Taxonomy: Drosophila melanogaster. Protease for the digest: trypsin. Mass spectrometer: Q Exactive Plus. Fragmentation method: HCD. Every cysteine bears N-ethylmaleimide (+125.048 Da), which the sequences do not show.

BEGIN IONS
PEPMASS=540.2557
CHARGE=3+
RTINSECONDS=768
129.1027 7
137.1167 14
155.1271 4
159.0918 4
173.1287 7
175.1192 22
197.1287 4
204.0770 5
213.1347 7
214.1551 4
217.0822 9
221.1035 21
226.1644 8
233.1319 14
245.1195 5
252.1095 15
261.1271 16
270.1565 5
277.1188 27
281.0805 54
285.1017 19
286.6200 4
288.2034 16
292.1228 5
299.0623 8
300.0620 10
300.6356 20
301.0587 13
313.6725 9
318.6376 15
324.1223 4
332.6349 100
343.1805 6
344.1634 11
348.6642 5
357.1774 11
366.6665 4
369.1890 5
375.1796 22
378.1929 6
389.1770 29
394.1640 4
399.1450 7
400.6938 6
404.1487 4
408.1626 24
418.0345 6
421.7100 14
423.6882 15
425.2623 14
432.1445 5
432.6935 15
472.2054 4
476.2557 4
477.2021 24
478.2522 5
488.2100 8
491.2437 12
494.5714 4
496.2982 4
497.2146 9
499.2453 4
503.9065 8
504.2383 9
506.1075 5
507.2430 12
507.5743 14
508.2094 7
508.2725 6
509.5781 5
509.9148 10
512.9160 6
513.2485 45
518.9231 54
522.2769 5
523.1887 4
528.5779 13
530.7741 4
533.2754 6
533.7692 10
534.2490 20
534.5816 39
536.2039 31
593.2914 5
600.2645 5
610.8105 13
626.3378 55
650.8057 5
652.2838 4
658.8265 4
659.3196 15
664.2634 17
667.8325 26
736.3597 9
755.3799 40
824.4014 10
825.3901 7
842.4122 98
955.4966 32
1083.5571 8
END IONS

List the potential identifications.
M[+15.9949]HNHQLSESNHLR
Confidence: 99%
Competing matches: none found

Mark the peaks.
| m/z | ion |
|---|---|
| 175.1192 | y1 |
| 213.1347 | y3(2+) |
| 217.0822 | internal SE |
| 221.1035 | b2-CH4SO |
| 252.1095 | internal HN |
| 270.1565 | y4(2+) |
| 285.1017 | b2 |
| 288.2034 | y2 |
| 313.6725 | y5(2+) |
| 324.1223 | b5-NH3(2+) |
| 332.6349 | b5(2+) |
| 369.1890 | y6-H2O(2+) |
| 378.1929 | y6(2+) |
| 389.1770 | b6(2+) |
| 399.1450 | b3 |
| 421.7100 | y7(2+) |
| 423.6882 | b7-H2O(2+) |
| 425.2623 | y3 |
| 432.6935 | b7(2+) |
| 472.2054 | b4-CH4SO |
| 478.2522 | y8(2+) |
| 488.2100 | b8-H2O(2+) |
| 491.2437 | y12(3+) |
| 497.2146 | b8(2+) |
| 508.2094 | a4 |
| 518.9231 | precursor-CH4SO(3+) |
| 522.2769 | y4-NH3 |
| 533.2754 | y9-H2O(2+) |
| 533.7692 | y9-NH3(2+) |
| 534.2490 | precursor-H2O(3+) |
| 534.5816 | precursor-NH3(3+) |
| 536.2039 | b4 |
| 600.2645 | b5-CH4SO |
| 610.8105 | y10(2+) |
| 626.3378 | y5 |
| 658.8265 | y11-H2O(2+) |
| 659.3196 | y11-NH3(2+) |
| 664.2634 | b5 |
| 667.8325 | y11(2+) |
| 736.3597 | y12(2+) |
| 755.3799 | y6 |
| 824.4014 | y7-H2O |
| 825.3901 | y7-NH3 |
| 842.4122 | y7 |
| 955.4966 | y8 |
| 1083.5571 | y9 |